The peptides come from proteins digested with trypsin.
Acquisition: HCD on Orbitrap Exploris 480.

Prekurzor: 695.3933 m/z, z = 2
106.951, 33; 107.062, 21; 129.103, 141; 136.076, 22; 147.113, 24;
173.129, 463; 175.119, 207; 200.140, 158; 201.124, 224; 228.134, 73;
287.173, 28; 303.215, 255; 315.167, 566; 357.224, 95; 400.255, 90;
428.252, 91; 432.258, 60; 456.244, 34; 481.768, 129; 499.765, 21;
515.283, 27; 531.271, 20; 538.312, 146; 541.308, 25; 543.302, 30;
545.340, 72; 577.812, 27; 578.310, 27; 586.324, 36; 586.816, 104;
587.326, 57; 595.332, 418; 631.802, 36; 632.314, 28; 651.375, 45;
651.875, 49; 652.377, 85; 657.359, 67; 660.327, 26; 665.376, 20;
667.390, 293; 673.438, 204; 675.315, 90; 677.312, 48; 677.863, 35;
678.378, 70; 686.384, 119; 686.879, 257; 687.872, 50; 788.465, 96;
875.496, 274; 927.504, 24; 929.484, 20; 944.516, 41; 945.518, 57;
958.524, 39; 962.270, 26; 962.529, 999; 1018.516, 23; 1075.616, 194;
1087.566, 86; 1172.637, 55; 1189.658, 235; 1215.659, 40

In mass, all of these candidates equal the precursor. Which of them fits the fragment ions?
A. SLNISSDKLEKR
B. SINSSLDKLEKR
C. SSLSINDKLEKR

A. Looking at matched b and y ions, we get 21 for A, 16 for B and 10 for C.

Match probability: 0.99
Assignments: 175.119 [y1 +R], 303.215 [y2 +K], 432.258 [y3 +E], 545.340 [y4 +L], 673.438 [y5 +K], 788.465 [y6 +D], 875.496 [y7 +S], 962.529 [y8 +S], 481.768 [y8^2], 1075.616 [y9 +I], 538.312 [y9^2], 1189.658 [y10 +N], 595.332 [y10^2], 651.875 [y11^2 +L], 201.124 [b2 +SL], 315.167 [b3 +N], 428.252 [b4 +I], 515.283 [b5 +S], 958.524 [b9], 1087.566 [b10 +E], 1215.659 [b11 +K], 944.516 [y8-H2O], 1172.637 [y10-NH3], 586.324 [y10-H2O^2], 586.816 [y10-NH3^2], 173.129 [a2], 287.173 [a3], 400.255 [a4], 686.384 [prec-H2O^2], 686.879 [prec-NH3^2], 200.140 [LN-CO internal], 228.134 [LN internal]